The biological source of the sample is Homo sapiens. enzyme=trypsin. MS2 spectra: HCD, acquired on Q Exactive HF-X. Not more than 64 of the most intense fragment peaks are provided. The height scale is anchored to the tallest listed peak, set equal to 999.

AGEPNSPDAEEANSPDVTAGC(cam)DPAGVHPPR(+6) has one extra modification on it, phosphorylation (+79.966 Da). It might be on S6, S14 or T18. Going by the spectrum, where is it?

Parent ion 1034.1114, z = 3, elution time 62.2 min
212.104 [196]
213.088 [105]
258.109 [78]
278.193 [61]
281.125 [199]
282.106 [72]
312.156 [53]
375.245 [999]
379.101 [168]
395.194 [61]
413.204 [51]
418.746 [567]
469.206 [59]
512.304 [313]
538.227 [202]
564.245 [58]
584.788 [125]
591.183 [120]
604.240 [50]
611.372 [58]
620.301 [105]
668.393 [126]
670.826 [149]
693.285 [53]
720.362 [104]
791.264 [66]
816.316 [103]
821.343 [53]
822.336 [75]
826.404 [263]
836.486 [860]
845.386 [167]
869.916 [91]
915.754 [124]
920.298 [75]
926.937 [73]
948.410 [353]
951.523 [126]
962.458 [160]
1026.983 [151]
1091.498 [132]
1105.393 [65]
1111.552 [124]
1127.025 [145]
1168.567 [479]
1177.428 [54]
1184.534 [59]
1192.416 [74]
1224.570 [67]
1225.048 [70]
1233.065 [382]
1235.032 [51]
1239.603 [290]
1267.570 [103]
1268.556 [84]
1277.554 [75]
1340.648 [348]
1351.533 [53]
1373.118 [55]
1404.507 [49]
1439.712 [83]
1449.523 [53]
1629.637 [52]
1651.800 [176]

y19²⁺ at 962.458, y20²⁺ at 1026.983 and y24²⁺ at 1233.065 will fit S6 but will not fit S14. y16²⁺ at 826.404, y24²⁺ at 1233.065 and y13 at 1340.648: consistent with S6, not with T18. The answer is S6, corresponding to AGEPNS(ph)PDAEEANSPDVTAGC(cam)DPAGVHPPR(+6).

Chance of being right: 0.99
Ion assignments: 212.10 -> int PN | 213.09 -> int PD | 258.11 -> b3 | 278.19 -> y2 | 312.16 -> int PDV | 375.25 -> y3 | 379.10 -> int PNS(ph) | 413.20 -> int PDVT | 418.75 -> y8²⁺ | 469.21 -> b5 | 512.30 -> y4 | 538.23 -> b6-H3PO4 | 584.79 -> y11²⁺ | 591.18 -> int PNS(ph)PD | 611.37 -> y5 | 620.30 -> y12²⁺ | 668.39 -> y6 | 670.83 -> y13²⁺ | 720.36 -> y14²⁺ | 821.34 -> b9-H3PO4 | 826.40 -> y16²⁺ | 836.49 -> y8 | 869.92 -> y17²⁺ | 926.94 -> y18²⁺ | 948.41 -> y27³⁺ | 951.52 -> y9 | 962.46 -> y19²⁺ | 1026.98 -> y20²⁺ | 1091.50 -> y21²⁺ | 1111.55 -> y10 | 1127.03 -> y22²⁺ | 1168.57 -> y11 | 1184.53 -> y23²⁺ | 1233.07 -> y24²⁺ | 1239.60 -> y12 | 1267.57 -> y25-H3PO4²⁺ | 1340.65 -> y13 | 1351.53 -> b14-H3PO4 | 1373.12 -> y27-H3PO4²⁺ | 1439.71 -> y14 | 1449.52 -> b14 | 1651.80 -> y16